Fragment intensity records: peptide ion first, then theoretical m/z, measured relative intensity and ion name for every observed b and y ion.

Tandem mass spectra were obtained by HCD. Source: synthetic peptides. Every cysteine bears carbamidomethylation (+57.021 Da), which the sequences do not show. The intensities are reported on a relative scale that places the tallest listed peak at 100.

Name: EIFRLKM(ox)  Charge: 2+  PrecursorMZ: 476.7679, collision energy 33
710.402[100] (y5)
166.053[82] (y1)
787.482[58] (b6)
546.303[20] (b4)
412.247[16] (y6^2+)
563.333[15] (y4)
659.388[14] (b5)
294.148[13] (y2)
243.134[12] (b2)
823.486[9] (y6)
355.705[7] (y5^2+)
394.245[7] (b6^2+)
407.232[6] (y3)

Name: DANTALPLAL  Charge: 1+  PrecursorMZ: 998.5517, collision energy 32
413.276[100] (y4)
473.199[42] (b5)
402.162[21] (b4)
586.283[20] (b6)
301.114[17] (b3)
526.360[12] (y5)
203.139[8] (y2)

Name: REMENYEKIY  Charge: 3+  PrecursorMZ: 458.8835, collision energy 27
182.081[100] (y1)
660.277[35] (b5)
417.191[34] (b3)
546.234[33] (b4)
552.303[15] (y4)
286.151[14] (b2)
423.260[14] (y3)
597.285[9] (b9^2+)
952.383[9] (b7)
715.366[8] (y5)
829.409[5] (y6)
358.187[4] (y5^2+)
823.340[4] (b6)
295.165[3] (y2)
1080.478[3] (b8)